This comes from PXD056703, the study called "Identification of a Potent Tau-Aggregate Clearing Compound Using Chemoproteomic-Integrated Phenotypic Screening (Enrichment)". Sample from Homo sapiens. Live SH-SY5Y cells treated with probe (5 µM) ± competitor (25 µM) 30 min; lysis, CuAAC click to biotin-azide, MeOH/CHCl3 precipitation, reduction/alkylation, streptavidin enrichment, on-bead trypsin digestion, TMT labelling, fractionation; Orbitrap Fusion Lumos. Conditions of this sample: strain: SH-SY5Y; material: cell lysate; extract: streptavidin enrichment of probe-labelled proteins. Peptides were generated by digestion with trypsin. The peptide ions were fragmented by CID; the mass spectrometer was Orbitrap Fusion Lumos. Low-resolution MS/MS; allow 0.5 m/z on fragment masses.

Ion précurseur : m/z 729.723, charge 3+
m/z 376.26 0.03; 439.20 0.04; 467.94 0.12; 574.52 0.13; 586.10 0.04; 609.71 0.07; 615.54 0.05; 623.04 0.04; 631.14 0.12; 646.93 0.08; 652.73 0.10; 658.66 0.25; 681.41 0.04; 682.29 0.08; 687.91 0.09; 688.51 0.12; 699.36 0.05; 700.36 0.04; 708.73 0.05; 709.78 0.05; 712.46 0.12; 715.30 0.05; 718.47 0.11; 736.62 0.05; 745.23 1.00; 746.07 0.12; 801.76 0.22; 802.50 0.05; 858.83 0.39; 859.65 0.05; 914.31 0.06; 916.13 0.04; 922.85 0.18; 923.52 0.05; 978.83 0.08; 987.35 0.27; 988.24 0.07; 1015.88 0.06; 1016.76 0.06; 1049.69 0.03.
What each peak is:
y1	376.26
y4	718.47
y6++	467.94
y8++	574.52
y9++	631.14
y10++	687.91
y11++	745.23
y12++	801.76
y13++	858.83
y14++	922.85
y15++	987.35
y15+++	658.66
b5	586.10
b6	699.36
b6-H2O	681.41
b6-NH3	682.29
ID: TIEQNINNLNVSEADRK(tmt)
Probability: 0.99
Formula: C88[13C]4H156N27[15N]O33
Calculated monoisotopic mass: 2186.1494 Da
Intensity explained: 67%
Backbone bonds with an ion: 11 of 16
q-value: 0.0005
Protein: Condensin complex subunit 2 (NCAPH, Q15003)
Neutral mass: 2186.147 Da